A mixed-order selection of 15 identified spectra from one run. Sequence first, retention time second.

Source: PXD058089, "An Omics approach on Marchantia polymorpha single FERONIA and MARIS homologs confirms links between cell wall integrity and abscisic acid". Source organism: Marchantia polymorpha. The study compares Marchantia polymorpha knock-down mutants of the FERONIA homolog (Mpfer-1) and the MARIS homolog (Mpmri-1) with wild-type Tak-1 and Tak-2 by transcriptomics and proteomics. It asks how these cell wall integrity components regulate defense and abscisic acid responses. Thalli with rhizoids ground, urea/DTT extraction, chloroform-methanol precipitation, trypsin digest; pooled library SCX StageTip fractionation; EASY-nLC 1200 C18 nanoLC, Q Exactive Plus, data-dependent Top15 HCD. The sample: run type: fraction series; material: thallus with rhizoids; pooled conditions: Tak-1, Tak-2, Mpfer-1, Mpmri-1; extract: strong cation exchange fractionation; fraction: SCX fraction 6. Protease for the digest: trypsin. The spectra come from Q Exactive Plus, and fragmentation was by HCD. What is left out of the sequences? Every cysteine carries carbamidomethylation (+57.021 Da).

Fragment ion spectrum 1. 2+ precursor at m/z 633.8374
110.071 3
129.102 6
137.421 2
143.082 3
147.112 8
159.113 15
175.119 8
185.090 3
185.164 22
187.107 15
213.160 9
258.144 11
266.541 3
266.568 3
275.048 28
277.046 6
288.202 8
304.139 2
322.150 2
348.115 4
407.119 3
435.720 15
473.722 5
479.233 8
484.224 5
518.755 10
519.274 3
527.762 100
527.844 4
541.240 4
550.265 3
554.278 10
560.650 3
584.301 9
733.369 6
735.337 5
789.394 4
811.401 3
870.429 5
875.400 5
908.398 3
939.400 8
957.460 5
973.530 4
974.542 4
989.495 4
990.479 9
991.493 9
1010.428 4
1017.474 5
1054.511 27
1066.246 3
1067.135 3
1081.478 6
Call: VLPSHVDAETAK
Confidence: 0.99
What each peak is: {"Imm-H": 110.071, "y1-H2O": 129.102, "y1": 147.112, "int PS": 185.090, "a2": 185.164, "b2": 213.160, "int PSH-H2O": 304.139, "int PSH": 322.150, "y8++": 435.720, "y9++": 479.233, "y10-H2O++": 518.755, "y5": 519.274, "y10++": 527.762, "y11++": 584.301, "y7": 733.369, "y8": 870.429, "y9": 957.460, "y10": 1054.511}
Probable co-eluting peptide: SVAAGM(+15.99)NAM(+15.99)DLR (2+), giving y1 175.119, b2 187.107, b3 258.144, y2 288.202, y4 550.265, y8 939.400, y10 1081.478
RT (min): 29.6

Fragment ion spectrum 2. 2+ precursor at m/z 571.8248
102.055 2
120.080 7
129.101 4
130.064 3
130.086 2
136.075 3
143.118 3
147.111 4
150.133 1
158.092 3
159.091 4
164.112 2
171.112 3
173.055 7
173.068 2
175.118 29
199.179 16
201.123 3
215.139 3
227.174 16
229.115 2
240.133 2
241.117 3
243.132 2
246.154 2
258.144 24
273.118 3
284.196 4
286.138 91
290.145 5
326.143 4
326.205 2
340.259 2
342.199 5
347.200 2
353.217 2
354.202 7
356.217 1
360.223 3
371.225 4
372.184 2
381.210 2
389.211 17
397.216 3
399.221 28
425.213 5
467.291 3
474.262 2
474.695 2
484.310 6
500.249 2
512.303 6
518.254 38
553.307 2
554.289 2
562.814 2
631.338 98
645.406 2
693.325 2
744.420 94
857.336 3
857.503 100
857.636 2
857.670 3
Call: DGILLLEVDR
Confidence: 0.99
What each peak is: {"Imm-E": 102.055, "int GI-CO": 143.118, "y1-NH3": 158.092, "int GI": 171.112, "b2": 173.055, "y1": 175.118, "int IL-CO": 199.179, "int EV-CO": 201.123, "int LE-CO": 215.139, "int IL": 227.174, "int EV": 229.115, "int LE": 243.132, "a3": 258.144, "y2-NH3": 273.118, "int GIL": 284.196, "b3": 286.138, "y2": 290.145, "int ILL": 340.259, "int LEV": 342.199, "int LLE": 356.217, "a4": 371.225, "y3-NH3": 372.184, "b4-H2O": 381.210, "y3": 389.211, "b4": 399.221, "a5": 484.310, "y4-H2O": 500.249, "b5": 512.303, "y4": 518.254, "prec-H2O++": 562.814, "y5": 631.338, "y6": 744.420, "y7": 857.503}
RT (min): 85.7

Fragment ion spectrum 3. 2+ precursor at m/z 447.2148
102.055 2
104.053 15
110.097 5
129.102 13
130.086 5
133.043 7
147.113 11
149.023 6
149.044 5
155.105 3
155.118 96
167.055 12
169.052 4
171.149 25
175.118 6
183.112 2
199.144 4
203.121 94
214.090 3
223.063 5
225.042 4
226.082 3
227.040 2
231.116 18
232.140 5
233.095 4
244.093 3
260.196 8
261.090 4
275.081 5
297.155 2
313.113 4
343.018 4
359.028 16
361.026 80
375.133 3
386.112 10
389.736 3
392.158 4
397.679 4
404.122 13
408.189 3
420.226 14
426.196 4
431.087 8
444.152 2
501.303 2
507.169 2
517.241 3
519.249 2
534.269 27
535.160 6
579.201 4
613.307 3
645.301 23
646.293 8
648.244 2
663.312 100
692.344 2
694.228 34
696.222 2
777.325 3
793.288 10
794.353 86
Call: VMENCLK
Confidence: 0.99
What each peak is: {"Imm-E": 102.055, "Imm-M": 104.053, "y1-H2O": 129.102, "y1-NH3": 130.086, "Imm-C(cam)": 133.043, "y1": 147.113, "a2": 203.121, "int EN-H2O": 226.082, "b2": 231.116, "int ME-CO": 233.095, "int EN": 244.093, "y2": 260.196, "int ME": 261.090, "int NC": 275.081, "int MEN": 375.133, "int ENC-H2O": 386.112, "y6++": 397.679, "int ENC": 404.122, "y3": 420.226, "y4-NH3": 517.241, "y4": 534.269, "int MENC": 535.160, "y5-H2O": 645.301, "y5": 663.312, "y6-NH3": 777.325, "y6": 794.353}
RT (min): 24.5

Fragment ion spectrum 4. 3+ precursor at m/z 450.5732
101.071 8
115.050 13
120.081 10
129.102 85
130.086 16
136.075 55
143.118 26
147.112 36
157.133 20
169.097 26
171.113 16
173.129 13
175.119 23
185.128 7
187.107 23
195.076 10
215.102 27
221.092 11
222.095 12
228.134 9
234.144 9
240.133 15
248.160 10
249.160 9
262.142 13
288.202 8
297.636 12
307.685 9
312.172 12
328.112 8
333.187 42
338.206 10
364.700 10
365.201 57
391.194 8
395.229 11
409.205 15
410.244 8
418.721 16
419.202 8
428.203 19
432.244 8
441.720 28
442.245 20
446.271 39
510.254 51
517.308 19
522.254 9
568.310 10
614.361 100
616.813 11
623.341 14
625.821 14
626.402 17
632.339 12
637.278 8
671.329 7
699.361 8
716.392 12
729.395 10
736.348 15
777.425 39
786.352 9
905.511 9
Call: VDTEKYPAIASR
Confidence: 0.99
What each peak is: {"Imm-Y": 136.075, "y1": 175.119, "a2": 187.107, "b2": 215.102, "y6++": 307.685, "y3": 333.187, "y4": 446.271, "y5": 517.308, "int TEKY": 522.254, "y10++": 568.310, "y6": 614.361, "y11-H2O++": 616.813, "y11++": 625.821, "b6": 736.348, "y7": 777.425, "y8": 905.511}
RT (min): 38.8

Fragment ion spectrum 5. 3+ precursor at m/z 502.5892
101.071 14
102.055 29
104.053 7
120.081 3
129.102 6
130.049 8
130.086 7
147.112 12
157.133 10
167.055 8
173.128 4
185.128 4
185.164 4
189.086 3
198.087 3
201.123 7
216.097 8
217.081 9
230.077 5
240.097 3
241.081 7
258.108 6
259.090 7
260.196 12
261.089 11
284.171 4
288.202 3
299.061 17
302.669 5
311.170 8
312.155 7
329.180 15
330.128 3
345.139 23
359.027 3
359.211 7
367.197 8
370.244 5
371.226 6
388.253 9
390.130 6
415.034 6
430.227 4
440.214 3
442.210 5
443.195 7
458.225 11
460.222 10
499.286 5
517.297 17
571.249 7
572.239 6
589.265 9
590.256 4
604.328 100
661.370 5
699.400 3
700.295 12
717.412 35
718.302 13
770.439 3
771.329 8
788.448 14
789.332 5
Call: QSLMEEALSEQIK
Confidence: 0.99
What each peak is: {"a1": 101.071, "Imm-E": 102.055, "Imm-M": 104.053, "y1-H2O": 129.102, "y1-NH3": 130.086, "y1": 147.112, "int AL-CO": 157.133, "int SL-CO": 173.128, "int AL": 185.128, "int SE-CO": 189.086, "b2-H2O": 198.087, "int SL": 201.123, "b2": 216.097, "int SE": 217.081, "int EQ-H2O": 240.097, "int EE-H2O": 241.081, "int EQ": 258.108, "int EE": 259.090, "y2": 260.196, "int ME": 261.089, "y5++": 302.669, "b3-H2O": 311.170, "b3-NH3": 312.155, "b3": 329.180, "int EEA": 330.128, "int SEQ": 345.139, "y6++": 359.211, "y3-H2O": 370.244, "y3-NH3": 371.226, "y3": 388.253, "int MEE": 390.130, "b4-H2O": 442.210, "b4-NH3": 443.195, "int LSEQ": 458.225, "b4": 460.222, "y4-H2O": 499.286, "y4": 517.297, "b5-H2O": 571.249, "b5-NH3": 572.239, "b5": 589.265, "y5": 604.328, "y6-H2O": 699.400, "b6-H2O": 700.295, "y6": 717.412, "b6": 718.302, "y7-H2O": 770.439, "b7-H2O": 771.329, "y7": 788.448, "b7": 789.332}
RT (min): 81.5

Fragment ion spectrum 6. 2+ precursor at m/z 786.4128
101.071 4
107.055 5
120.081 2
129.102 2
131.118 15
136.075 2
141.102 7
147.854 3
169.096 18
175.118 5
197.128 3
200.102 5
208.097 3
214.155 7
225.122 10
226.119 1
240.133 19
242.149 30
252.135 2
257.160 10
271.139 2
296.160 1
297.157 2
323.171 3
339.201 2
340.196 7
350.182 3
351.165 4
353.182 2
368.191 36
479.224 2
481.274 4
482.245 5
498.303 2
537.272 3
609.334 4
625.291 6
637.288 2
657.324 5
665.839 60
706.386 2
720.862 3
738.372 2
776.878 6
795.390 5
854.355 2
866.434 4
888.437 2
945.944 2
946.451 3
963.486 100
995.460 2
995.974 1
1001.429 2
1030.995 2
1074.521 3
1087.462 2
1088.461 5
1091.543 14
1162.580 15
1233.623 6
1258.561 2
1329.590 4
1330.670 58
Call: LQPAAQPAGISFSER
Confidence: 0.99
What each peak is: {"Imm-Q": 101.071, "Imm-F": 120.081, "int PA-CO": 141.102, "int PA": 169.096, "y1": 175.118, "int AQ": 200.102, "a2": 214.155, "b2-NH3": 225.122, "int QP": 226.119, "int PAA": 240.133, "b2": 242.149, "int AAQ": 271.139, "int QPA": 297.157, "b3": 339.201, "int QPAA": 368.191, "b5": 481.274, "y9++": 482.245, "y10-H2O++": 537.272, "b6": 609.334, "y5": 625.291, "y13-NH3++": 657.324, "y13++": 665.839, "b7": 706.386, "y14-H2O++": 720.862, "y6": 738.372, "y7": 795.390, "y8": 866.434, "y9-NH3": 946.451, "y9": 963.486, "y10-NH3": 1074.521, "y10": 1091.543, "y11": 1162.580, "y12": 1233.623, "y13": 1330.670}
RT (min): 65.5

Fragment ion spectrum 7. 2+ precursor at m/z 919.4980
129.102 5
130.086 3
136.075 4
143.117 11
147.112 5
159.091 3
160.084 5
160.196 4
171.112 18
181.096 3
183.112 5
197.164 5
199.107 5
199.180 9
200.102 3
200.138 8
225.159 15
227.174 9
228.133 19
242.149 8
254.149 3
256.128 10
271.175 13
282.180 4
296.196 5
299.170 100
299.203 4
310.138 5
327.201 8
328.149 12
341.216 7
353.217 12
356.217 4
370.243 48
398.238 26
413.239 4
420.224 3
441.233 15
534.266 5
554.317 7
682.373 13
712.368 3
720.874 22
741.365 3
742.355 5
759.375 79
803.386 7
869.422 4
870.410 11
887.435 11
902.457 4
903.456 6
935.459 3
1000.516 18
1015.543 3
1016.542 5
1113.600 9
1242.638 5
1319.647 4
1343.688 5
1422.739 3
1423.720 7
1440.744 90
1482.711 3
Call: AVAGVPTEILQPQNSWK
Confidence: 0.99
What each peak is: {"y1-H2O": 129.102, "y1-NH3": 130.086, "a2": 143.117, "y1": 147.112, "Imm-W": 159.091, "b2": 171.112, "int PT-H2O": 181.096, "int PT": 199.107, "int VAG": 228.133, "b3": 242.149, "int GVP": 254.149, "a4": 271.175, "b4": 299.170, "int PTE-H2O": 310.138, "int VAGV": 327.201, "int PTE": 328.149, "a5": 370.243, "b5": 398.238, "y3": 420.224, "int PTEI": 441.233, "y4": 534.266, "int PTEIL": 554.317, "int PTEILQ": 682.373, "y12-NH3++": 712.368, "y12++": 720.874, "y6-H2O": 741.365, "y6-NH3": 742.355, "y6": 759.375, "y7-H2O": 869.422, "y7-NH3": 870.410, "y7": 887.435, "y8": 1000.516, "y9": 1113.600, "y10": 1242.638, "y11": 1343.688, "y12-H2O": 1422.739, "y12-NH3": 1423.720, "y12": 1440.744}
Probable co-eluting peptide: LLEYGNMLVAEQDNVK (2+), giving b2 227.174, b3 356.217, y7 803.386, y8 902.457, y9 1015.543
RT (min): 81.8

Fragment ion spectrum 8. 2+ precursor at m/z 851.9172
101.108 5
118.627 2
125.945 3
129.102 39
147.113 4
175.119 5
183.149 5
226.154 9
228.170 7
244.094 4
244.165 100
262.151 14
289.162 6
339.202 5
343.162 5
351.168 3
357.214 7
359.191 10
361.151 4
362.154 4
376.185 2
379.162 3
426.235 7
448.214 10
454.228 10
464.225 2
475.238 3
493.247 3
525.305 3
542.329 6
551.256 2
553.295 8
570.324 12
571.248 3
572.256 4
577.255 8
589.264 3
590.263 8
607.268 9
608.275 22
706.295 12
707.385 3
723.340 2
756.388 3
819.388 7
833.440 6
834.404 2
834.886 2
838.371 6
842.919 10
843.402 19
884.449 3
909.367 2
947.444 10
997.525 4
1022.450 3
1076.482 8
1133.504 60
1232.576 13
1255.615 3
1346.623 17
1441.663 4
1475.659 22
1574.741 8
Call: KVENVGEQIEEGESR
Confidence: 0.99
What each peak is: {"a1": 101.108, "y1": 175.119, "b2": 228.170, "int EN": 244.094, "y2": 262.151, "b3-H2O": 339.202, "int VEN": 343.162, "b3": 357.214, "y4": 448.214, "b4-NH3": 454.228, "a5": 542.329, "b5-NH3": 553.295, "b5": 570.324, "y5": 577.255, "y11-NH3++": 608.275, "y6": 706.295, "b7": 756.388, "y7": 819.388, "prec-H2O++": 842.919, "prec-NH3++": 843.402, "b8": 884.449, "y8": 947.444, "b9": 997.525, "y9": 1076.482, "y10": 1133.504, "y11": 1232.576, "b11": 1255.615, "y12": 1346.623, "b13": 1441.663, "y13": 1475.659, "y14": 1574.741}
RT (min): 40.7

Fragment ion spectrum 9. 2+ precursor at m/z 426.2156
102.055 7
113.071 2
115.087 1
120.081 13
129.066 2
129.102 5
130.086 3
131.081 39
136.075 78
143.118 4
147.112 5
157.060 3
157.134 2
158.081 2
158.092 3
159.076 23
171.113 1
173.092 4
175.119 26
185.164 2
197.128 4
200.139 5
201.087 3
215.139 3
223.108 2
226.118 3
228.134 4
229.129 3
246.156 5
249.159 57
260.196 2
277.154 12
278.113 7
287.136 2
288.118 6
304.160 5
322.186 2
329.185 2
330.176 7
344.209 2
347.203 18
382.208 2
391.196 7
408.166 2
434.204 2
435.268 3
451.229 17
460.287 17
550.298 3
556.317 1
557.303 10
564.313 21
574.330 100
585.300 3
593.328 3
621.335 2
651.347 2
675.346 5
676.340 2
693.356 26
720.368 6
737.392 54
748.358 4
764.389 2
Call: SAELFER
Confidence: 0.99
What each peak is: {"Imm-E": 102.055, "Imm-F": 120.081, "a2": 131.081, "y1-NH3": 158.092, "b2": 159.076, "y1": 175.119, "y2-NH3": 287.136, "b3": 288.118, "y2": 304.160, "y3-NH3": 434.204, "y3": 451.229, "y4": 564.313, "y5-H2O": 675.346, "y5": 693.356, "y6": 764.389}
Probable co-eluting peptide: IYNITAR (2+), giving y2 246.156, b2 277.154, y3 347.203, b3 391.196, y4 460.287, y5 574.330, y6 737.392
RT (min): 39.3

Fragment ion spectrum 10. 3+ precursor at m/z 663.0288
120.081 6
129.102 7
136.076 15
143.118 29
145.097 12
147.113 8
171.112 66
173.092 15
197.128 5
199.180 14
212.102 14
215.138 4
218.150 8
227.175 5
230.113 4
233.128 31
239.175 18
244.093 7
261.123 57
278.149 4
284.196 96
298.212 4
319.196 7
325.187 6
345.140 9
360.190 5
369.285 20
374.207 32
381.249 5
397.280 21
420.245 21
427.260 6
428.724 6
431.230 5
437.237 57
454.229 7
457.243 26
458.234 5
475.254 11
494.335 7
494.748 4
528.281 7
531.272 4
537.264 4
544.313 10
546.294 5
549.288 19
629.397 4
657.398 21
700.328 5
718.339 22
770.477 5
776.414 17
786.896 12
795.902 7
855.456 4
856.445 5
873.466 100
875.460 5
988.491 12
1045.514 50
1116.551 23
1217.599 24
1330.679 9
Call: VALIPYLTAGDPNLETTAK
Confidence: 0.99
What each peak is: {"y1-H2O": 129.102, "Imm-Y": 136.076, "a2": 143.118, "int TA-CO": 145.097, "y1": 147.113, "b2": 171.112, "int TA": 173.092, "int LT-H2O": 197.128, "int LI-CO": 199.180, "int PN": 212.102, "int LT": 215.138, "y2": 218.150, "int LI": 227.175, "int TAG": 230.113, "int PY-CO": 233.128, "int AGD": 244.093, "int PY": 261.123, "b3": 284.196, "int ALI": 298.212, "y3": 319.196, "int PNL": 325.187, "int TAGD": 345.140, "a4": 369.285, "int IPY": 374.207, "b4": 397.280, "y4": 420.245, "y8-NH3++": 428.724, "y8++": 437.237, "int PNLE": 454.229, "int PYLT": 475.254, "b5": 494.335, "y9++": 494.748, "y5-H2O": 531.272, "int PYLTA": 546.294, "y5": 549.288, "a6": 629.397, "b6": 657.398, "b7": 770.477, "y7": 776.414, "y15-H2O++": 786.896, "y15++": 795.902, "y8-H2O": 855.456, "y8-NH3": 856.445, "y8": 873.466, "y9": 988.491, "y10": 1045.514, "y11": 1116.551, "y12": 1217.599, "y13": 1330.679}
RT (min): 88.2

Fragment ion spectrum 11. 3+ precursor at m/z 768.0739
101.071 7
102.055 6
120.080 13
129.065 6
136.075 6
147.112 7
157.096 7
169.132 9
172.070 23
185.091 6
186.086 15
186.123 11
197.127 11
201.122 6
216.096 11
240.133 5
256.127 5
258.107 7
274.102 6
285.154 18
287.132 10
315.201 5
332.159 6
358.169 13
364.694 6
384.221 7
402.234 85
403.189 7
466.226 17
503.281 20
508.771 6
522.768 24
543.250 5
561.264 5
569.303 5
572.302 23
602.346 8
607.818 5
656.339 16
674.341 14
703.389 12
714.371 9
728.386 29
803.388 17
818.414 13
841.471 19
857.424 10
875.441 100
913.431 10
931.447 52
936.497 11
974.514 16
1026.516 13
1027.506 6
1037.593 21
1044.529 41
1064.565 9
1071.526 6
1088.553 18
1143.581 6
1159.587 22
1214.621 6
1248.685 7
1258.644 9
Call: SPFAGTIEQIVANVGDTVTPGTK
Confidence: 0.85
Other contenders: another sequence or form - 0.15
What each peak is: {"Imm-Q": 101.071, "Imm-E": 102.055, "Imm-F": 120.080, "int AG": 129.065, "y1": 147.112, "a2": 157.096, "b2": 185.091, "int AN": 186.086, "int TV": 201.122, "int TPG": 256.127, "int EQ": 258.107, "int GDT": 274.102, "int VAN": 285.154, "b3": 332.159, "y4-H2O": 384.221, "y4": 402.234, "b4": 403.189, "y5": 503.281, "b6-H2O": 543.250, "b6": 561.264, "y6": 602.346, "b7-H2O": 656.339, "b7": 674.341, "y7": 703.389, "b8": 803.388, "y8": 818.414, "y9-H2O": 857.424, "y9": 875.441, "b9-H2O": 913.431, "b9": 931.447, "y10": 974.514, "b10-H2O": 1026.516, "b10-NH3": 1027.506, "b10": 1044.529, "y11-NH3": 1071.526, "y11": 1088.553, "b11": 1143.581, "y12": 1159.587, "b12": 1214.621, "y13": 1258.644}
RT (min): 97.1

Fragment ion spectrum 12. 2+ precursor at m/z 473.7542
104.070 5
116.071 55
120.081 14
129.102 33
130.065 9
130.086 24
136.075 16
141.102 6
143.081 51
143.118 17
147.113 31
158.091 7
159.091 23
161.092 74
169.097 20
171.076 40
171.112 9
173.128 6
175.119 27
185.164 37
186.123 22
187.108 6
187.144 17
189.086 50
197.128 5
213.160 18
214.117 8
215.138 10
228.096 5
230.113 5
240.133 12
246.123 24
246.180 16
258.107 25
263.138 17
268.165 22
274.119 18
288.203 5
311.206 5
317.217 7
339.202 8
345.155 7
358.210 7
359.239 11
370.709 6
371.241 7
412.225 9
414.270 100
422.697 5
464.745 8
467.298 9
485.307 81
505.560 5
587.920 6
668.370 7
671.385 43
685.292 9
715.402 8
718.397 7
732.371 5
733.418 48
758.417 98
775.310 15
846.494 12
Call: STSWAPAVK
Confidence: 0.99
What each peak is: {"y1-H2O": 129.102, "y1-NH3": 130.086, "int AP-CO": 141.102, "int AV-CO": 143.118, "y1": 147.113, "Imm-W": 159.091, "a2": 161.092, "int AP": 169.097, "b2-H2O": 171.076, "int AV": 171.112, "b2": 189.086, "int APA": 240.133, "int SW-CO": 246.123, "y2": 246.180, "b3-H2O": 258.107, "int PAV": 268.165, "int SW": 274.119, "y3": 317.217, "int APAV": 339.202, "int SWA": 345.155, "y7-H2O++": 370.709, "y4": 414.270, "prec-H2O++": 464.745, "y5": 485.307, "y6": 671.385, "y7": 758.417}
RT (min): 42.8

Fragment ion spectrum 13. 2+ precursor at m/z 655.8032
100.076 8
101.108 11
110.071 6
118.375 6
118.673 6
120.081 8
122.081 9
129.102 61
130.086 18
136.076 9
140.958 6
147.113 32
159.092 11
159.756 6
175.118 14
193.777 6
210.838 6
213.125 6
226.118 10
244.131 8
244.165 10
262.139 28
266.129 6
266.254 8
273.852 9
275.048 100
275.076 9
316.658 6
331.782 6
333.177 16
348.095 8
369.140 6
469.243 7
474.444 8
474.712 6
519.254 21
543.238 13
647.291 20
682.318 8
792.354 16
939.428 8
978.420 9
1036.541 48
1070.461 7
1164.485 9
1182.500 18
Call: KDQEQYWADK
Confidence: 0.99
What each peak is: {"a1": 101.108, "y1-H2O": 129.102, "y1-NH3": 130.086, "Imm-Y": 136.076, "y1": 147.113, "Imm-W": 159.092, "b2-H2O": 226.118, "b2": 244.131, "y2": 262.139, "y3": 333.177, "y4": 519.254, "prec-NH3++": 647.291, "y5": 682.318, "b6": 792.354, "y7": 939.428, "b7": 978.420, "b9": 1164.485, "y9": 1182.500}
RT (min): 30.0

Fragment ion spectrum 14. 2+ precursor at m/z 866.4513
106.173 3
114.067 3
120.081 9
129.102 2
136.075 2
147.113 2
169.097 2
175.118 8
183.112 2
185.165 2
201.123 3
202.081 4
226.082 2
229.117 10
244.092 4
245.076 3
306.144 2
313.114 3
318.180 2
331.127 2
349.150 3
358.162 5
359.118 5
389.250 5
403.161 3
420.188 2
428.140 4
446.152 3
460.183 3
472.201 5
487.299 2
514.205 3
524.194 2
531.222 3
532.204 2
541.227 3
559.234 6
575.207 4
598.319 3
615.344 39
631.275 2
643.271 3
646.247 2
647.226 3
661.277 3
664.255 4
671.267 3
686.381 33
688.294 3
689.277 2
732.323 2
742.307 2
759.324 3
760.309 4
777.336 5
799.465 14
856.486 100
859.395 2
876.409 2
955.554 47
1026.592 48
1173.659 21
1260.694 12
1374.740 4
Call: LDENSFAVGLAPETLR
Confidence: 0.99
What each peak is: {"Imm-F": 120.081, "int AP": 169.097, "y1": 175.118, "a2": 201.123, "int NS": 202.081, "int EN-H2O": 226.082, "b2": 229.117, "int EN": 244.092, "int DE": 245.076, "int SFA": 306.144, "int FAV": 318.180, "int NSF": 349.150, "b3": 358.162, "int DEN": 359.118, "y3": 389.250, "int NSFA": 420.188, "int DENS": 446.152, "b4": 472.201, "b5-H2O": 541.227, "b5": 559.234, "y5-NH3": 598.319, "y5": 615.344, "y6": 686.381, "b6-H2O": 688.294, "b6-NH3": 689.277, "b7-H2O": 759.324, "b7-NH3": 760.309, "b7": 777.336, "y7": 799.465, "y8": 856.486, "b8": 876.409, "y9": 955.554, "y10": 1026.592, "y11": 1173.659, "y12": 1260.694, "y13": 1374.740}
RT (min): 83.8

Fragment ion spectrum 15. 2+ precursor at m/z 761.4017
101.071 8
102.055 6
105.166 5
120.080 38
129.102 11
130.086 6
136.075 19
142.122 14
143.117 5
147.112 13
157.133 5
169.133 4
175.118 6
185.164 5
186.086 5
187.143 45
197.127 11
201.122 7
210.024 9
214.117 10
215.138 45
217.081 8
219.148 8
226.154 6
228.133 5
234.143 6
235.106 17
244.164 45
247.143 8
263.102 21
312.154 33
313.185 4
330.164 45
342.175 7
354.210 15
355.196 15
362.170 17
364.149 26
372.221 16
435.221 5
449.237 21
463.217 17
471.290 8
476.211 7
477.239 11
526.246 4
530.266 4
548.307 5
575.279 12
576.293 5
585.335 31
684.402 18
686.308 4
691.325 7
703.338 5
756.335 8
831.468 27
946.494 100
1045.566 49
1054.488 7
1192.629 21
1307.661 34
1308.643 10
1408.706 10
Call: ITDFVDFVNVQPK
Confidence: 0.99
What each peak is: {"Imm-Q": 101.071, "Imm-F": 120.080, "y1-H2O": 129.102, "y1-NH3": 130.086, "y1": 147.112, "a2": 187.143, "b2-H2O": 197.127, "int VN": 214.117, "b2": 215.138, "int TD": 217.081, "int FV-CO": 219.148, "y2-H2O": 226.154, "int VQ": 228.133, "int DF-CO": 235.106, "y2": 244.164, "int FV": 247.143, "int DF": 263.102, "b3-H2O": 312.154, "int VNV": 313.185, "b3": 330.164, "int NVQ": 342.175, "y3-H2O": 354.210, "y3-NH3": 355.196, "int DFV": 362.170, "int TDF": 364.149, "y3": 372.221, "int TDFV": 463.217, "y4": 471.290, "int DFVN": 476.211, "y5": 585.335, "y6": 684.402, "b6": 691.325, "y7": 831.468, "y8": 946.494, "y9": 1045.566, "y10": 1192.629, "y11": 1307.661, "y12": 1408.706}
RT (min): 85.3